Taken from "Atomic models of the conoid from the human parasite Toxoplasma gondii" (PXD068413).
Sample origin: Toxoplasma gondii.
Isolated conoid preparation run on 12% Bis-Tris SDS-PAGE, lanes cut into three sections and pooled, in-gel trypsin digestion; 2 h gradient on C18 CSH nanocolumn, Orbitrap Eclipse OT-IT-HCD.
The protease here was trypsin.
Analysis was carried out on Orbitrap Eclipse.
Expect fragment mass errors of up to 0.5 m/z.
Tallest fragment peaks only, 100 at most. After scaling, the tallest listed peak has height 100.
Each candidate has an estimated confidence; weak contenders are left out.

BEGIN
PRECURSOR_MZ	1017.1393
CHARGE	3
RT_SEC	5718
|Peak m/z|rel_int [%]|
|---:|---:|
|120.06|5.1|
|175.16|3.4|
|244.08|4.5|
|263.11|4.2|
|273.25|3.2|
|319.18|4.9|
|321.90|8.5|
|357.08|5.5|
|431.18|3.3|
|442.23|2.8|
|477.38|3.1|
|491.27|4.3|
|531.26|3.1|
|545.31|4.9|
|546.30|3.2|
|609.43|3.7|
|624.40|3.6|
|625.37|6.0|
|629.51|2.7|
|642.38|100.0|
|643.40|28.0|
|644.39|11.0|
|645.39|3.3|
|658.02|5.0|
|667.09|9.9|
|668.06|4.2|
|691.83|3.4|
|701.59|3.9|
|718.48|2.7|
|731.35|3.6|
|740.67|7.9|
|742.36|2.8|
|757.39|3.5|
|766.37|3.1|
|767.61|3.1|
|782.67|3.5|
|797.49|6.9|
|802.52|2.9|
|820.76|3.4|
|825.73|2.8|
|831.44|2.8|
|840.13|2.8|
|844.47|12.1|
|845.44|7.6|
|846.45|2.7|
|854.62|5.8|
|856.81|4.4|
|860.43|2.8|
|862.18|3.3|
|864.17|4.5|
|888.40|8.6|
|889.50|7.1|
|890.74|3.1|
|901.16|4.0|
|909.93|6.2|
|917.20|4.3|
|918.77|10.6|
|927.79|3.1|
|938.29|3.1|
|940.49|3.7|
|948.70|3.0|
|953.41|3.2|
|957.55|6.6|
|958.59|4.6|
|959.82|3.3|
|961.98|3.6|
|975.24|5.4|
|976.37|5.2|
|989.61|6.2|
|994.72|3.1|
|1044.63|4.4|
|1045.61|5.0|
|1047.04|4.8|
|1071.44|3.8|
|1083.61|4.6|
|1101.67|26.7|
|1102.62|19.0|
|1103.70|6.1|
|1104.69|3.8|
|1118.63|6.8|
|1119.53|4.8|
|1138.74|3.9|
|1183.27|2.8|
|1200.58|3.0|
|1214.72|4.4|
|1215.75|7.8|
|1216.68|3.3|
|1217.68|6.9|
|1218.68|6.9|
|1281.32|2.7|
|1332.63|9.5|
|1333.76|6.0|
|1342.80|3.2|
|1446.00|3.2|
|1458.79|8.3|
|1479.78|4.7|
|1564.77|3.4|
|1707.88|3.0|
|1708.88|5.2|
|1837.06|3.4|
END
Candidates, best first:
- SDRDGPPYTEVDFLDQLGSLSDPPEGSR | near certain
PTMs: none
Theoretical neutral mass: 3048.3949 Da
Precursor mass error: +0.4 ppm
Bonds covered: 17 of 27
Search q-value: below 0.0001
Neutral mass: 3048.396 Da
Peaks accounted for: 120.06 = imm F; 319.18 = y_3+; 321.90 = y_6++; 531.26 = b_5+; 545.31 = y_5+; 624.40 = y_6-H2O+; 625.37 = y_6-NH3+; 642.38 = y_6+; 643.40 = y_6+ M+1; 667.09 = b_12++; 757.39 = y_7+; 844.47 = y_8+; 845.44 = y_8+ M+1; 854.62 = b_15++; 888.40 = b_8+; 917.20 = y_17++; 918.77 = b_16++; 940.49 = y_9-NH3+; 957.55 = y_9+; 958.59 = y_9+ M+1; 975.24 = b_17++; 989.61 = b_9+; 1044.63 = y_10+; 1047.04 = b_19++; 1083.61 = y_11-H2O+; 1101.67 = y_11+; 1102.62 = y_11+ M+1; 1118.63 = b_10+; 1119.53 = b_10+ M+1; 1200.58 = b_11-NH3+; 1214.72 = y_12+; 1217.68 = b_11+; 1332.63 = b_12+; 1333.76 = b_12+ M+1; 1342.80 = y_13+; 1479.78 = b_13+; 1707.88 = b_15+